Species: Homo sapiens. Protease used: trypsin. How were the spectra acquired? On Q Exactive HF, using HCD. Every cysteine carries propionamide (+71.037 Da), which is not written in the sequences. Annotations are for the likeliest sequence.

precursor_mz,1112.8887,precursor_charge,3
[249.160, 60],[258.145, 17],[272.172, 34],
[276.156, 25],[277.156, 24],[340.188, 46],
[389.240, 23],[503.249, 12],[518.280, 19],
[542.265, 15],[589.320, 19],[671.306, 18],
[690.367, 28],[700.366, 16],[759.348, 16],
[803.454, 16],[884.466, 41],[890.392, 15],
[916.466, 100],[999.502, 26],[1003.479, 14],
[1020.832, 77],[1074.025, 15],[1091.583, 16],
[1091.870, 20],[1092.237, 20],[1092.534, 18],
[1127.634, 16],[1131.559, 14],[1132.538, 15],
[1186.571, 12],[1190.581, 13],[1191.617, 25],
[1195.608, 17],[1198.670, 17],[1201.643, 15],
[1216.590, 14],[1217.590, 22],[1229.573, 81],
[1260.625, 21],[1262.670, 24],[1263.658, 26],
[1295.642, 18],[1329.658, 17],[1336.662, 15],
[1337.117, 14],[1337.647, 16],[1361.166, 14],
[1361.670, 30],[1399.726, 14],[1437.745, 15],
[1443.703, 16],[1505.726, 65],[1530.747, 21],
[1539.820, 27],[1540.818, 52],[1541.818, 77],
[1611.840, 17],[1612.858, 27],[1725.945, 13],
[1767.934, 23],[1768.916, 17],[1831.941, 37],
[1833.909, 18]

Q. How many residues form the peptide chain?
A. Peptide length = 29 residues.

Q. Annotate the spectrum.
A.
| m/z | ion |
|---|---|
| 276.156 | y2 |
| 389.240 | y3 |
| 518.280 | y4 |
| 589.320 | y5 |
| 690.367 | y6 |
| 803.454 | y7 |
| 1191.617 | y10 |
| 1262.670 | y11 |
| 1399.726 | y12 |
| 700.366 | y12^2+ |
| 1831.941 | y16 |
| 916.466 | y16^2+ |
| 1074.025 | y19^2+ |
| 1131.559 | y20^2+ |
| 1195.608 | y21^2+ |
| 1295.642 | y23^2+ |
| 1361.166 | y24^2+ |
| 1530.747 | y27^2+ |
| 1020.832 | y27^3+ |
| 277.156 | b2 |
| 503.249 | b4 |
| 1190.581 | b10 |
| 1505.726 | b13 |
| 258.145 | y2-H2O |
| 1127.634 | y10-CH4SO |
| 1198.670 | y11-CH4SO |
| 1767.934 | y16-CH4SO |
| 884.466 | y16-CH4SO^2+ |
| 249.160 | a2 |
| 340.188 | int. LPE |
| 542.265 | int. PELMA |
| 671.306 | int. PELMAE |
| 1361.670 | y24^2+ 13C |

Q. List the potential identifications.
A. YLPELMAEKDSLDPSFTHAM[Oxidation]QLLTAEIEK (high, 99%)